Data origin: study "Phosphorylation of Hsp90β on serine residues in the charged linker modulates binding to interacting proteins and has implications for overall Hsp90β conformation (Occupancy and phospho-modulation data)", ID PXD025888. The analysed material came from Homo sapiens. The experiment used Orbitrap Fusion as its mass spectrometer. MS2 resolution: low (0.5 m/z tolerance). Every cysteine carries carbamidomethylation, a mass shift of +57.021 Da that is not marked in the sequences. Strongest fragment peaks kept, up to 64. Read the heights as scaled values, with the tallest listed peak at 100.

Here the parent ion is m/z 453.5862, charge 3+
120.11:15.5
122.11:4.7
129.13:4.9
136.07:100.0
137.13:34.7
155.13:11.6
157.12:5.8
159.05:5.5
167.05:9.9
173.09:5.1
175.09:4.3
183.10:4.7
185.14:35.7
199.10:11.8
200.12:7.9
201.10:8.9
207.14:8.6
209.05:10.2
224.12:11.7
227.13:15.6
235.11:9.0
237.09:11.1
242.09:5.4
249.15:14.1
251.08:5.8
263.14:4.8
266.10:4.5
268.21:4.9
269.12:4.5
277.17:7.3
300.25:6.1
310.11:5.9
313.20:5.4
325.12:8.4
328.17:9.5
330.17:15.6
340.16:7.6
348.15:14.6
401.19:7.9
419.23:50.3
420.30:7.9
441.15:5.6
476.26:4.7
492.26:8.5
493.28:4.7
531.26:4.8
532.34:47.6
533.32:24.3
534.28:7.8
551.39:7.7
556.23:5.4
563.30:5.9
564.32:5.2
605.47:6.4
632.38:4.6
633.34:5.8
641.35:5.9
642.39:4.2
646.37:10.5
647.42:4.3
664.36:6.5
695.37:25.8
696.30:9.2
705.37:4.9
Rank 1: SK[Label:13C(6)15N(2)]TPEIYLAYR[Label:13C(6)15N(4)]
Confidence: 0.99
Runners-up: n/a
Modifications: a heavy SILAC label on K2 and a heavy SILAC label on R11
Monoisotopic mass: 1357.7361 Da
Mass error: +0.5 ppm
Share of listed intensity explained: 51%
Precursor neutral mass: 1357.737 Da
Order not shown by the fragments: S1-K2, P4-E5
Labelled peaks: immonium Y at 136.07, y1-H2O+ at 167.05, y1+ at 185.14, b2-NH3+ at 207.14, b2+ at 224.12, b3+ at 325.12, y2-H2O+ at 330.17, y2+ at 348.15, y3-H2O+ at 401.19, y3+ at 419.23, y3+ 13C at 420.30, y4+ at 532.34, b5+ at 551.39, b6-H2O+ at 646.37, b6-H2O+ 13C at 647.42, b6+ at 664.36, y5+ at 695.37, y5+ 13C at 696.30